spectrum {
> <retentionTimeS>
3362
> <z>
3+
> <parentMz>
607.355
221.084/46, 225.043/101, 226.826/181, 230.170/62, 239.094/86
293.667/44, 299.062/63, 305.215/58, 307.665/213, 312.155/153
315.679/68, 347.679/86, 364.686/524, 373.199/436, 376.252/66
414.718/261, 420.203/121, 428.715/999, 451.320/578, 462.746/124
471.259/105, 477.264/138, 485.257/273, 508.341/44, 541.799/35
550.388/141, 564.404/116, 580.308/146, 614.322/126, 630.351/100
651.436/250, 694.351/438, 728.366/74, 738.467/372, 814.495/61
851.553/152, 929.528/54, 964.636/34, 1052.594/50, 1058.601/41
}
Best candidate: [+304.2071]-GDHNQLISSIK[+304.2071] - 0.99
Calculated monoisotopic mass: 1819.0449 Da; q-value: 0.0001
Fragment assignments: 451.320 (y1); 564.404 (y2); 651.436 (y3); 738.467 (y4); 851.553 (y5); 964.636 (y6); 477.264 (b2); 614.322 (b3); 307.665 (b3++); 728.366 (b4); 364.686 (b4++); 428.715 (b5++); 485.257 (b6++); 541.799 (b7++); 420.203 (b5-NH3++); 305.215 (cleaved tag)
Probable second peptide in the scan: [+304.2071]-AGM[+15.9949]NPVDYTVK[+304.2071] (3+, m/z 607.00): 550.388 (y2); 580.308 (b3); 694.351 (b4); 814.495 (y4); 929.528 (y5)

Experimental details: Cleaved with trypsin. MS used: Orbitrap Fusion Lumos.